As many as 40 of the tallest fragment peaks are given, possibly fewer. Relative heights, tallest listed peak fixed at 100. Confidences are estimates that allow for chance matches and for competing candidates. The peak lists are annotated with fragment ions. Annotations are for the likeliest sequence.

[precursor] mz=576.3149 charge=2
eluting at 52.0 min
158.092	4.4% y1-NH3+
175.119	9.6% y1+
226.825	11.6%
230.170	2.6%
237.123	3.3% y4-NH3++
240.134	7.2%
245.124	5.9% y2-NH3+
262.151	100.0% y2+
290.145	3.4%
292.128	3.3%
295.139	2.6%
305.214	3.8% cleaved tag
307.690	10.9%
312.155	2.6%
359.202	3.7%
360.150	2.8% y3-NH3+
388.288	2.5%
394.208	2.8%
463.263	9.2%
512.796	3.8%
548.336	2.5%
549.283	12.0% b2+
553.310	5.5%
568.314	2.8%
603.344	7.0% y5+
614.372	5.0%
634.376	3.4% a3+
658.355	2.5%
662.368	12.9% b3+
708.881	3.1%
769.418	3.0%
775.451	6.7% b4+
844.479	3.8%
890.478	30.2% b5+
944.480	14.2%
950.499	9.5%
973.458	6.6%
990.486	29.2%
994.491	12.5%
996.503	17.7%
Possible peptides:
1. [TMTpro]-DEIIDSR, leaning
Neutral mass: 1150.615 Da

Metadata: Digested with trypsin. Acquisition was done on Orbitrap Fusion Lumos.